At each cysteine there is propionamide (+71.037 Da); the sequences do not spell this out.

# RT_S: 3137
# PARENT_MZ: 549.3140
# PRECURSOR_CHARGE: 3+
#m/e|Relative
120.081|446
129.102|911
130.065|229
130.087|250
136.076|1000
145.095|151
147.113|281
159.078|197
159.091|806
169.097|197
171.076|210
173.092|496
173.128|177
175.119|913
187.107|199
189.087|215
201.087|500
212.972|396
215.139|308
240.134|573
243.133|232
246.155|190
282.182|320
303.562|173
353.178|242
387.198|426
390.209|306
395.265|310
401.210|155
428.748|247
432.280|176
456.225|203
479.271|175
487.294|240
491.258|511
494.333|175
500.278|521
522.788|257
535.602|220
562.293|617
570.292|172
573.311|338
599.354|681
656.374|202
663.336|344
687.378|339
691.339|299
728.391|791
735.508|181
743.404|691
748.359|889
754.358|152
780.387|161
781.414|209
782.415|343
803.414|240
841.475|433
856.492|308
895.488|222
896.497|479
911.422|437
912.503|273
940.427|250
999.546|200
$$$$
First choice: LKPLALVYGEATSQR
Confidence: 0.99
PTMs: none
Monoisotopic mass: 1644.9199 Da
Mass error: +0.2 ppm
Explained intensity: 26%
Cleavages seen: 7 of 14
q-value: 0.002
Precursor neutral mass: 1644.920 Da
Cleavage: one end was not made by the enzyme
Order taken from the database: L1-V7, S13-Q14
Explained peaks: 136.076 immonium Y, 175.119 y1, 282.182 int(PLA), 390.209 y3, 395.265 int(PLAL), 491.258 y4, 494.333 int(PLALV), 562.293 y5, 691.339 y6, 735.508 b7, 748.359 y7, 911.422 y8

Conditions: Organism: Bos taurus. Conditions of this sample: strain: German Holstein; material: kidney cortex and medulla; medium: total mixed ration, 15% crude protein. Digest: trypsin. These spectra were measured on Q Exactive HF.